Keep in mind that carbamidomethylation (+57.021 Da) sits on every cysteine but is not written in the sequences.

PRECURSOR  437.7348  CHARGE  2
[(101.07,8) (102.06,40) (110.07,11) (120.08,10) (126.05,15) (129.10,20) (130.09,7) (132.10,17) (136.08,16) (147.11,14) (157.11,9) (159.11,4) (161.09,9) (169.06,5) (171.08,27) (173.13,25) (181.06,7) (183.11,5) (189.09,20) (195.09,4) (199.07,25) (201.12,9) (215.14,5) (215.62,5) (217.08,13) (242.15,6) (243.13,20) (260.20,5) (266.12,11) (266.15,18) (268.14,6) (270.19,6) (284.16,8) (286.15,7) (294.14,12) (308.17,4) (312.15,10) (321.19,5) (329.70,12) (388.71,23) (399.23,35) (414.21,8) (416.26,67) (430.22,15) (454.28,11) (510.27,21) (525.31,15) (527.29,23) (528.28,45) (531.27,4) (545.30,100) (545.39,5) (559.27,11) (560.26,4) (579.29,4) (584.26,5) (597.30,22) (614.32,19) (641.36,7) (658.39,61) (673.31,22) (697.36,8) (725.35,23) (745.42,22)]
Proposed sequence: ESLERQL (prob. 0.50); alternatively ESLERQI (prob. 0.50)
I/L variants: identical fragment masses.
Measured neutral mass: 873.455 Da
Interpreted peaks for the leading candidate: 101.07 [immonium Q] | 102.06 [a(1)] | 132.10 [y(1)] | 173.13 [int SL-CO] | 183.11 [int SL-H2O] | 189.09 [a(2)] | 199.07 [b(2)-H2O] | 201.12 [int SL] | 217.08 [b(2)] | 242.15 [y(2)-H2O] | 243.13 [y(2)-NH3] | 268.14 [int ER-H2O] | 286.15 [int ER] | 321.19 [y(5)-NH3++] | 329.70 [y(5)++] | 399.23 [y(3)-NH3] | 414.21 [int ERQ] | 416.26 [y(3)] | 527.29 [y(4)-H2O] | 528.28 [y(4)-NH3] | 545.30 [y(4)] | 597.30 [b(5)-H2O] | 641.36 [y(5)-NH3] | 658.39 [y(5)] | 725.35 [b(6)-H2O] | 745.42 [y(6)]

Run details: Source organism: Homo sapiens. Sample details: material: brain; extract: sarkosyl-insoluble fraction; method: label-free LC-MS/MS, Q Exactive Plus. The protease here was trypsin. The peptide ions were fragmented by HCD.